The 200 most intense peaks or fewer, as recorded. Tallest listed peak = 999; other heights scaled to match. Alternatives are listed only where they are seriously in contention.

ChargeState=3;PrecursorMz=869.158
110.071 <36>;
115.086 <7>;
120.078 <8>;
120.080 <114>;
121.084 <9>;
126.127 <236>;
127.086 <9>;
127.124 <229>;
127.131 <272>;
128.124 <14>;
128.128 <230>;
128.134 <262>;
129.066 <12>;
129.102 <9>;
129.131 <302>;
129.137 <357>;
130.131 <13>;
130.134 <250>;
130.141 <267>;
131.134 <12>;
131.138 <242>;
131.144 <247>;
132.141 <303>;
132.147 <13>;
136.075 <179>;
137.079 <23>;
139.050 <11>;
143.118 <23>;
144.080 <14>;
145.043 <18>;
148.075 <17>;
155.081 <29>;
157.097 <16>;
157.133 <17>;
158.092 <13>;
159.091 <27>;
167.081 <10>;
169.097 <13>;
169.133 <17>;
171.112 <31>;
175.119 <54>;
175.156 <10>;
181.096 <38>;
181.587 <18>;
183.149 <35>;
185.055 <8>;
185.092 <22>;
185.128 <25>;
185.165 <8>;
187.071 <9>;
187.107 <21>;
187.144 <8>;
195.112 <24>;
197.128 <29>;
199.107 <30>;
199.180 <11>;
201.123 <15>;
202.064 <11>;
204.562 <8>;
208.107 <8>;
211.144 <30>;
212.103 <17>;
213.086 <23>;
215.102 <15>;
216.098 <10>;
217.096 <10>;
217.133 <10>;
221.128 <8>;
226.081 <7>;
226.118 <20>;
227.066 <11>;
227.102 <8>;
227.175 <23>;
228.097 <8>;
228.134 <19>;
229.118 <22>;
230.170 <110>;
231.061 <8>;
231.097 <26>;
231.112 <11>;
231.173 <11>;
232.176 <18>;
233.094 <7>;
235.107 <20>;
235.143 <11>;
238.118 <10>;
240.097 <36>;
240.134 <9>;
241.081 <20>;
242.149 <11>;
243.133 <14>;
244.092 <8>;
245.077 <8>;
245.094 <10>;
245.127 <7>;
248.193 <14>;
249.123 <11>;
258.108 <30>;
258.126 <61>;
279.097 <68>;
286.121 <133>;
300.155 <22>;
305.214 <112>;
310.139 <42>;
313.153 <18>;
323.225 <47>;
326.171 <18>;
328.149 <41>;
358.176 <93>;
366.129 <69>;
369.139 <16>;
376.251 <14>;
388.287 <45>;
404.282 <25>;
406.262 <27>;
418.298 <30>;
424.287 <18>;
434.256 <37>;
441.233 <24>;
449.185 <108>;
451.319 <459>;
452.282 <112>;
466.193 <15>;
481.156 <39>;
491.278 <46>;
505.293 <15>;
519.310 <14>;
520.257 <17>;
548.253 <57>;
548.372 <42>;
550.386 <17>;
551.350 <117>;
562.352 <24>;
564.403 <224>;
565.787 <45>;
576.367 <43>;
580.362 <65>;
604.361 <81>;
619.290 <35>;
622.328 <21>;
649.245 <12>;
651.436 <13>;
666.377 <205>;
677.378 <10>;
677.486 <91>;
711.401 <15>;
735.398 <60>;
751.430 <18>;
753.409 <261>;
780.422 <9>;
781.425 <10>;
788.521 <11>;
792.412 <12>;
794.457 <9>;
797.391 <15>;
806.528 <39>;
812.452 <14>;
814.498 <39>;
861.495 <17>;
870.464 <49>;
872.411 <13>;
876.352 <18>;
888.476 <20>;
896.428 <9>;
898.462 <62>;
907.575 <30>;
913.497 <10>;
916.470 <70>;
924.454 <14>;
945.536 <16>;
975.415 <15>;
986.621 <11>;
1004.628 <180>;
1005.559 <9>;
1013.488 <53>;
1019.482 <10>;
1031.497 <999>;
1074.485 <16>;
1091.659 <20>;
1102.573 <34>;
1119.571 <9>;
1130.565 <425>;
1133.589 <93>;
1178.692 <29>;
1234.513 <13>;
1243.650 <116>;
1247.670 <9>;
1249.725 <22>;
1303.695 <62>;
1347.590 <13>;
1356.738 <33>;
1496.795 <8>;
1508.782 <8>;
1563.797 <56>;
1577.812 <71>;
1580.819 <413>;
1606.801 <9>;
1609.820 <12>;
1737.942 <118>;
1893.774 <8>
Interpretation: (+304.21)-FVDSYDVILASSPTELLK(+304.21)
Confidence: 99%
Calculated mass: 2604.4548 Da
Bonds covered: 17 of 17
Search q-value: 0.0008
Species: Mus musculus
Cleavage: one end was not made by the enzyme
Order not fixed by the main ion series: none
Fragment matches:
F immonium 120.080
F immonium 13C 121.084
tag reporter 126.127
tag reporter 127.124
tag reporter 127.131
tag reporter 128.124
tag reporter 128.128
tag reporter 128.134
tag reporter 129.131
tag reporter 129.137
tag reporter 130.131
tag reporter 130.134
tag reporter 130.141
tag reporter 131.134
tag reporter 131.138
tag reporter 131.144
tag reporter 132.141
tag reporter 132.147
Y immonium 136.075
Y immonium 13C 137.079
int. SP-CO 157.097
int. LA-CO 157.133
int. SP-H2O 167.081
int. PT-CO 171.112
int. PT-H2O 181.096
int. SP 185.092
int. LA 185.128
int. VD-CO 187.107
int. PT 199.107
int. IL-CO 199.180
int. TE-H2O 213.086
int. VD 215.102
int. IL 227.175
int. TE 231.097
int. EL 243.133
int. YD 279.097
intact tag 305.214
int. PTE-H2O 310.139
int. PTE 328.149
int. DSY 366.129
a1 424.287
int. PTEL 441.233
y1 451.319
b1 452.282
int. DSYD 481.156
b2 551.350
y2 564.403
b3 666.377
y3 677.486
b4-H2O 735.398
b4 753.409
y4-H2O 788.521
y4 806.528
a5 888.476
b5-H2O 898.462
y5 907.575
b5 916.470
y6-H2O 986.621
y6 1004.628
b6-H2O 1013.488
b6 1031.497
y7 1091.659
a7 1102.573
b7 1130.565
y8 1178.692
b8 1243.650
y9 1249.725
b9 1356.738
b11-H2O 1496.795

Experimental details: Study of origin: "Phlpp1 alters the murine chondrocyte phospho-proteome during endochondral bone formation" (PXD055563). Taxonomy: Mus musculus. Experimental condition: material: chondrocytes; extract: total protein (unenriched); fraction: 09. Digestion protease: trypsin. Measured on Orbitrap Fusion Lumos.